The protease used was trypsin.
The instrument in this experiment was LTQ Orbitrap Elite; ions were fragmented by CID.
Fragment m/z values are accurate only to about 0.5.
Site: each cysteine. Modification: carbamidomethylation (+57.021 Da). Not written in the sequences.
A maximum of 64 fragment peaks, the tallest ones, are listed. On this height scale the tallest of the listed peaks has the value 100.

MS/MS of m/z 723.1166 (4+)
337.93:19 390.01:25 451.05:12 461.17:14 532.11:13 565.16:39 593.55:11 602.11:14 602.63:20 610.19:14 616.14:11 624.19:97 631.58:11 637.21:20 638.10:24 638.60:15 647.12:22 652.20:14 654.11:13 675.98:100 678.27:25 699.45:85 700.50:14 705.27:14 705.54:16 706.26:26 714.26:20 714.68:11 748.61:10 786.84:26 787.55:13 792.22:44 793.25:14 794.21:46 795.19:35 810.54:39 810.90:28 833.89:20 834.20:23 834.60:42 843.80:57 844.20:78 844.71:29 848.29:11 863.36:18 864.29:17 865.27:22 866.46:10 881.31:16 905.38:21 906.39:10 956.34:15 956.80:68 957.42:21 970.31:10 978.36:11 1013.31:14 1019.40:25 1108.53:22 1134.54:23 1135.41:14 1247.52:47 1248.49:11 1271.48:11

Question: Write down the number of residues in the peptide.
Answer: 28 residues in total.

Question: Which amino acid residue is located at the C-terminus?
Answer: It is arginine (R).

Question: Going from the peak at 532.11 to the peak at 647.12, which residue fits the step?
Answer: Gap of 115.01 observed, consistent with residue mass 115.03 for aspartate (D).

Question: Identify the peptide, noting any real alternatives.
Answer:
  LHLDSGVVLHAAGEATDPQLAFDAASQR [0.99]

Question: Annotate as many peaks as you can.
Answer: 390.01 (y3 +SQR) | 461.17 (y4 +A) | 532.11 (y5 +A) | 647.12 (y6 +D) | 794.21 (y7 +F) | 865.27 (y8 +A) | 844.20 (b17++) | 956.80 (b19++ +PQ) | 638.10 (b19+++) | 1013.31 (b20++ +L) | 675.98 (b20+++) | 699.45 (b21+++ +A) | 848.29 (y8-NH3) | 786.84 (b23+++ or b16++) | 810.54 (y15++ or b24+++) | 978.36 (y9 or y19++) | 866.46 (y8 13C)

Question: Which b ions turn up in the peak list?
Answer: b17, b19, b20 and b21.

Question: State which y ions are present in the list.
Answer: y3, y4, y5, y6, y7 and y8.

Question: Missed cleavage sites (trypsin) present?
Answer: There are none.

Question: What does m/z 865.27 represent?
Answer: The ion observed at m/z 865.27 is y8. It represents the last 8 residues (AFDAASQR), charge 1+.